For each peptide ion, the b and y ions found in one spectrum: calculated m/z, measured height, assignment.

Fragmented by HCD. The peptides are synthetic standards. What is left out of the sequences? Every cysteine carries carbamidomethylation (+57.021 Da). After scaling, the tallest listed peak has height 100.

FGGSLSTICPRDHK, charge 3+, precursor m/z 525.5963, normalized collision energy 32
147.113 / 24 (y1)
205.097 / 70 (b2)
262.119 / 18 (b3)
284.172 / 55 (y2)
349.151 / 11 (b4)
399.199 / 4 (y3)
406.695 / 9 (y6^2+)
462.235 / 2 (b5)
463.237 / 7 (y7^2+)
513.761 / 19 (y8^2+)
549.267 / 4 (b6)
555.300 / 3 (y4)
557.277 / 69 (y9^2+)
613.819 / 29 (y10^2+)
650.314 / 10 (b7)
652.353 / 53 (y5)
657.335 / 20 (y11^2+)
685.846 / 48 (y12^2+)
714.357 / 100 (y13^2+)
812.383 / 66 (y6)
925.467 / 36 (y7)
1026.515 / 26 (y8)
1113.547 / 41 (y9)
1226.631 / 1 (y10)

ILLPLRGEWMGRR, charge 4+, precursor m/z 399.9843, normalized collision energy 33
130.085 / 10 (y3^3+)
175.119 / 52 (y1)
227.175 / 20 (b2)
260.145 / 2 (y4^2+)
353.184 / 17 (y5^2+)
388.242 / 5 (y3)
419.893 / 100 (y10^3+)
446.216 / 5 (y7^2+)
457.587 / 75 (y11^3+)
495.282 / 22 (y12^3+)
519.282 / 4 (y4)
580.809 / 5 (y9^2+)
629.335 / 73 (y10^2+)
685.877 / 4 (y11^2+)

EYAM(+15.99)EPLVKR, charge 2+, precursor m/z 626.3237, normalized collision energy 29
175.119 / 27 (y1)
293.113 / 21 (b2)
303.214 / 15 (y2)
306.713 / 2 (y5^2+)
364.150 / 6 (b3)
402.282 / 6 (y3)
444.752 / 15 (y7^2+)
480.271 / 60 (y8^2+)
511.186 / 4 (b4)
561.802 / 17 (y9^2+)
612.419 / 100 (y5)
741.462 / 37 (y6)
888.497 / 27 (y7)
959.534 / 35 (y8)

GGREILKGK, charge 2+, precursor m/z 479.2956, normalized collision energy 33
115.050 / 2 (b2)
147.113 / 26 (y1)
204.134 / 86 (y2)
271.151 / 9 (b3)
332.229 / 18 (y3)
377.732 / 2 (b7^2+)
400.194 / 10 (b4)
406.243 / 16 (b8^2+)
445.313 / 5 (y4)
513.278 / 27 (b5)
558.397 / 2 (y5)
626.362 / 62 (b6)
687.440 / 3 (y6)
754.457 / 100 (b7)
811.478 / 22 (b8)

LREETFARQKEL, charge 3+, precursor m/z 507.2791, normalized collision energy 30
132.102 / 20 (y1)
261.145 / 3 (y2)
315.166 / 3 (b5^2+)
496.780 / 7 (y8^2+)
502.270 / 14 (b8^2+)
528.278 / 14 (b4)
566.299 / 20 (b9^2+)
629.325 / 20 (b5)
630.346 / 100 (b10^2+)
673.399 / 4 (y5)
694.868 / 57 (b11^2+)
703.873 / 75 (y11^2+)
744.436 / 7 (y6)
776.394 / 5 (b6)

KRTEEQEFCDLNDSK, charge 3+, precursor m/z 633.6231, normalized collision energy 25
147.113 / 9 (y1)
234.145 / 48 (y2)
386.701 / 22 (b6^2+)
426.182 / 25 (y7^2+)
451.222 / 57 (b7^2+)
463.215 / 19 (y4)
499.716 / 28 (y8^2+)
515.294 / 6 (b4)
524.757 / 57 (b8^2+)
576.299 / 31 (y5)
604.772 / 5 (b9^2+)
644.336 / 20 (b5)
662.285 / 39 (b10^2+)
691.326 / 60 (y6)
718.827 / 5 (b11^2+)
772.395 / 16 (b6)
833.362 / 77 (b13^2+)
851.356 / 100 (y7)
876.878 / 8 (b14^2+)
885.884 / 9 (y14^2+)
901.437 / 35 (b7)
998.425 / 67 (y8)
1048.506 / 7 (b8)
1127.467 / 14 (y9)

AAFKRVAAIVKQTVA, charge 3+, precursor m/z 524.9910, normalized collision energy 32
143.081 / 54 (b2)
189.123 / 42 (y2)
287.677 / 8 (b5^2+)
290.171 / 4 (y3)
337.211 / 19 (b6^2+)
372.729 / 25 (b7^2+)
408.248 / 27 (b8^2+)
418.230 / 8 (y4)
464.790 / 58 (b9^2+)
514.324 / 63 (b10^2+)
546.325 / 29 (y5)
574.346 / 6 (b5)
578.364 / 63 (y11^2+)
642.401 / 100 (b12^2+)
645.393 / 27 (y6)
673.414 / 27 (b6)
692.925 / 58 (b13^2+)
715.946 / 58 (y13^2+)
742.459 / 15 (b14^2+)
744.452 / 17 (b7)
751.464 / 12 (y14^2+)
758.477 / 10 (y7)
815.489 / 29 (b8)
829.514 / 6 (y8)
928.573 / 25 (b9)
1027.641 / 33 (b10)
1155.736 / 6 (b11)

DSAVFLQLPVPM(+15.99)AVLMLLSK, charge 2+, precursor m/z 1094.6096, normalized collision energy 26
234.145 / 2 (y2)
274.103 / 5 (b3)
347.229 / 3 (y3)
373.172 / 13 (b4)
460.313 / 2 (y4)
520.240 / 15 (b5)
633.324 / 19 (b6)
657.880 / 2 (y12^2+)
761.383 / 22 (b7)
874.467 / 50 (b8)
908.527 / 2 (y16^2+)
971.520 / 2 (b9)
1070.588 / 4 (b10)
1118.631 / 18 (y10)
1217.700 / 2 (y11)
1314.752 / 100 (y12)
1427.836 / 18 (y13)
1555.895 / 8 (y14)
1668.979 / 3 (y15)

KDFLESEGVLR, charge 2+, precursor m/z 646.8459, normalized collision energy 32
175.119 / 31 (y1)
244.129 / 35 (b2)
288.203 / 8 (y2)
387.271 / 3 (y3)
391.198 / 20 (b3)
444.293 / 30 (y4)
504.282 / 14 (b4)
573.336 / 15 (y5)
633.324 / 12 (b5)
660.367 / 83 (y6)
720.356 / 2 (b6)
789.410 / 100 (y7)
849.399 / 3 (b7)
902.494 / 60 (y8)
906.420 / 3 (b8)
1005.489 / 5 (b9)
1049.563 / 73 (y9)
1118.573 / 2 (b10)
1164.589 / 83 (y10)

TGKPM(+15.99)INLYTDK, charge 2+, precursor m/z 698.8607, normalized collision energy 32
147.113 / 30 (y1)
159.076 / 4 (b2)
262.140 / 28 (y2)
287.171 / 30 (b3)
363.187 / 33 (y3)
379.697 / 5 (b7^2+)
384.224 / 4 (b4)
436.239 / 3 (b8^2+)
526.251 / 20 (y4)
531.260 / 3 (b5)
555.779 / 63 (y9^2+)
568.294 / 3 (b10^2+)
619.826 / 27 (y10^2+)
639.335 / 12 (y5)
644.344 / 5 (b6)
648.337 / 5 (y11^2+)
753.378 / 21 (y6)
758.387 / 5 (b7)
866.462 / 19 (y7)
871.471 / 10 (b8)
1013.497 / 10 (y8)
1034.534 / 5 (b9)
1110.550 / 100 (y9)
1135.582 / 2 (b10)
1250.609 / 4 (b11)

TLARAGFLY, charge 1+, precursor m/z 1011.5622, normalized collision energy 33
215.139 / 51 (b2)
286.176 / 19 (b3)
295.165 / 13 (y2)
442.277 / 100 (b4)
513.314 / 25 (b5)
570.336 / 12 (b6)
717.404 / 35 (b7)
726.393 / 14 (y6)
830.488 / 68 (b8)
910.515 / 14 (y8)